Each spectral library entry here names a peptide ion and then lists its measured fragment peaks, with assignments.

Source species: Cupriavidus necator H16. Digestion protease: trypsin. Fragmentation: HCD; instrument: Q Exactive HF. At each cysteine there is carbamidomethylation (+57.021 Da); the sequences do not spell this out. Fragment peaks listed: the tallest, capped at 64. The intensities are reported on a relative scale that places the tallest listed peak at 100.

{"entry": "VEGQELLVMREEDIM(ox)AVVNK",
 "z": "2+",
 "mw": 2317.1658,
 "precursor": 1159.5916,
 "Mz": [209.83, 219.08, 226.12, 229.12, 243.15, 244.13, 261.16, 315.13, 318.15, 343.20, 360.22, 414.20, 459.29, 530.33, 543.24, 557.26, 613.37, 656.33, 670.34, 677.36, 726.45, 764.87, 769.41, 790.45, 821.41, 845.40, 868.48, 880.92, 881.42, 888.48, 894.93, 898.45, 930.45, 947.99, 979.98, 1013.54, 1045.53, 1091.48, 1110.57, 1118.59, 1119.08, 1127.59, 1150.58, 1151.08, 1155.61, 1190.55, 1284.66, 1319.66, 1413.70, 1450.70, 1528.73, 1549.77, 1613.82, 1641.82, 1724.86, 1788.85, 1795.89, 1859.89, 1866.97, 1894.96, 1930.96, 1958.96, 1994.03, 2058.03],
 "height": [3, 3, 6, 5, 3, 6, 39, 3, 4, 3, 34, 3, 11, 8, 5, 3, 5, 4, 3, 6, 6, 7, 7, 12, 4, 3, 4, 3, 3, 2, 8, 4, 9, 3, 3, 4, 6, 3, 2, 3, 5, 100, 5, 12, 3, 2, 3, 2, 9, 4, 29, 3, 2, 13, 4, 6, 4, 6, 2, 10, 4, 15, 6, 10],
 "ion": ["", "int. M(ox)A", "", "b2", "y2-H2O", "y2-NH3", "y2", "int. EGQ", "int. M(ox)AV", "y3-NH3", "y3", "b4", "y4", "y5", "b5", "", "y6-CH4SO", "b6", "", "y6", "y7-CH4SO", "b13^2+", "b7", "y7", "b14^2+", "", "b8", "", "", "y15^2+", "b15^2+", "", "b16^2+", "", "b17^2+", "y18-CH4SO^2+", "y18^2+", "", "", "", "", "p-CH4SO^2+", "p-H2O^2+", "p-NH3^2+", "b10", "", "b11", "y11", "b12", "y12", "b13", "y13", "a14", "b14", "b15-CH4SO", "b15", "b16-CH4SO", "b16", "", "b17-CH4SO", "a17", "b17", "b18-CH4SO", "b18"]}
P(correct): 0.99

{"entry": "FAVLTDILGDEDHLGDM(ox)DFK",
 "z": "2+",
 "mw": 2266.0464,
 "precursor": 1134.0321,
 "Mz": [191.12, 213.16, 219.11, 273.16, 294.18, 318.18, 330.17, 367.23, 403.27, 429.23, 431.27, 433.24, 443.25, 514.30, 532.31, 548.27, 556.24, 613.36, 629.33, 647.34, 661.36, 664.29, 715.40, 728.29, 732.43, 742.41, 760.42, 777.38, 811.37, 841.38, 873.51, 914.44, 918.90, 919.40, 943.44, 975.44, 978.44, 1024.98, 1025.48, 1093.45, 1101.38, 1102.03, 1125.03, 1125.53, 1158.51, 1222.50, 1330.56, 1337.53, 1376.54, 1394.55, 1426.68, 1443.64, 1489.62, 1507.64, 1539.77, 1556.72, 1620.72, 1671.75, 1711.82, 1735.75, 1772.80, 1836.80, 1949.88, 1973.88],
 "height": [16, 9, 85, 17, 44, 100, 21, 9, 15, 15, 24, 7, 13, 10, 10, 7, 17, 7, 17, 50, 10, 12, 8, 37, 10, 14, 29, 9, 7, 20, 9, 15, 10, 14, 8, 16, 31, 8, 12, 10, 7, 21, 7, 11, 9, 16, 48, 15, 12, 92, 10, 32, 7, 57, 12, 11, 19, 14, 9, 24, 19, 30, 9, 8],
 "ion": ["a2", "int. VL", "b2", "", "y2", "b3", "int. LTD", "", "a4", "int. VLTD", "b4", "", "int. LTDI", "b5-H2O", "b5", "", "y4", "", "b6-H2O", "b6", "", "y6-CH4SO", "", "y6", "a7", "b7-H2O", "b7", "y7-CH4SO", "", "y7", "b8", "y8-CH4SO", "y16^2+", "y16^2+ isotope", "y17-CH4SO^2+", "y17^2+", "y8", "y18^2+", "y18^2+ isotope", "", "", "p-CH4SO^2+", "p-H2O^2+", "p-H2O^2+ isotope", "y10-CH4SO", "y10", "y12-CH4SO", "y11", "y12-H2O", "y12", "b13", "y13-CH4SO", "y13-H2O", "y13", "b14", "y14-CH4SO", "y14", "y15-CH4SO", "b16", "y15", "y16-CH4SO", "y16", "y17", "b18"]}
P(correct): 0.99

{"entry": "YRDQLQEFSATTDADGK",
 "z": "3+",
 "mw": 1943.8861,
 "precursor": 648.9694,
 "Mz": [136.08, 159.08, 186.12, 203.10, 204.13, 207.11, 209.86, 217.10, 231.11, 235.11, 240.10, 241.08, 242.15, 244.09, 249.12, 258.11, 282.13, 303.14, 316.16, 319.16, 320.17, 324.68, 328.13, 338.67, 346.14, 347.19, 390.20, 394.19, 402.70, 403.15, 424.19, 435.20, 458.71, 467.22, 504.19, 505.23, 563.26, 575.27, 584.28, 588.27, 606.27, 674.29, 676.34, 689.31, 693.37, 707.32, 760.35, 776.41, 778.36, 804.40, 847.38, 865.39, 905.45, 916.42, 933.44, 994.45, 1012.46, 1052.51, 1080.51, 1123.49, 1141.50, 1149.53, 1167.54, 1238.58],
 "height": [12, 7, 4, 5, 28, 9, 9, 8, 7, 6, 6, 11, 7, 5, 8, 12, 5, 5, 10, 20, 6, 19, 5, 11, 5, 8, 31, 8, 14, 5, 9, 9, 9, 21, 7, 29, 47, 6, 6, 5, 47, 5, 63, 7, 6, 77, 11, 7, 65, 58, 20, 100, 20, 7, 100, 9, 35, 7, 18, 11, 23, 6, 6, 6],
 "ion": ["immonium Y", "int. SA", "y2-H2O", "int. TT", "y2", "int. FS-CO", "", "int. FS-H2O", "", "int. FS", "int. QE-H2O", "", "int. QL", "int. DQ", "", "int. QE", "b4^2+", "b2-NH3", "", "y3", "b2", "", "", "b5^2+", "", "", "y4", "b6-NH3^2+", "b6^2+", "int. TDAD", "y9-H2O^2+", "b3", "b7-NH3^2+", "b7^2+", "", "y5", "b4", "b9-H2O^2+", "b9^2+", "y6-H2O", "y6", "", "b5", "y7-H2O", "", "y7", "y8-H2O", "a6", "y8", "b6", "y9-H2O", "y9", "a7", "b7-NH3", "b7", "y10-H2O", "y10", "a8", "b8", "y11-H2O", "y11", "b9-H2O", "b9", "b10"]}
P(correct): 0.99

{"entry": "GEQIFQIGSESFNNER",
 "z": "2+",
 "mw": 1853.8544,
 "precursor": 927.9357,
 "Mz": [159.08, 159.11, 175.12, 187.07, 187.11, 204.10, 209.79, 214.16, 242.15, 258.11, 258.14, 276.13, 287.13, 297.12, 315.13, 334.14, 344.20, 345.22, 372.19, 383.19, 389.22, 400.22, 417.18, 418.21, 428.21, 444.29, 462.20, 496.28, 500.25, 530.26, 532.25, 539.25, 547.29, 557.27, 573.34, 575.28, 592.31, 675.35, 679.32, 686.32, 686.42, 703.34, 757.46, 766.35, 771.41, 788.43, 798.41, 799.41, 816.42, 872.49, 895.39, 982.42, 1021.43, 1022.42, 1039.44, 1135.51, 1152.53, 1262.58, 1263.57, 1280.59, 1392.62, 1410.63, 1427.66, 1540.74],
 "height": [4, 10, 8, 13, 6, 2, 2, 5, 5, 3, 2, 8, 2, 3, 59, 2, 2, 3, 3, 3, 8, 7, 4, 3, 19, 3, 6, 2, 2, 5, 6, 3, 4, 3, 4, 9, 2, 2, 5, 3, 3, 8, 3, 15, 2, 2, 2, 2, 7, 3, 7, 15, 3, 5, 100, 2, 44, 4, 9, 30, 4, 3, 40, 7],
 "ion": ["a2", "", "y1", "b2", "", "", "", "int. QI-CO", "int. QI", "int. EQ", "int. IGS", "int. FQ", "a3", "b3-H2O", "b3", "", "", "", "", "", "int. QIF", "a4", "", "y3", "b4", "", "", "", "", "", "y4", "", "a5", "b5-H2O", "", "b5", "", "a6", "y5", "b6-NH3", "", "b6", "", "y6", "", "a7", "b7-H2O", "b7-NH3", "b7", "", "y7", "y8", "y9-H2O", "y9-NH3", "y9", "", "y10", "y11-H2O", "y11-NH3", "y11", "", "y12-NH3", "y12", "y13"]}
P(correct): 0.99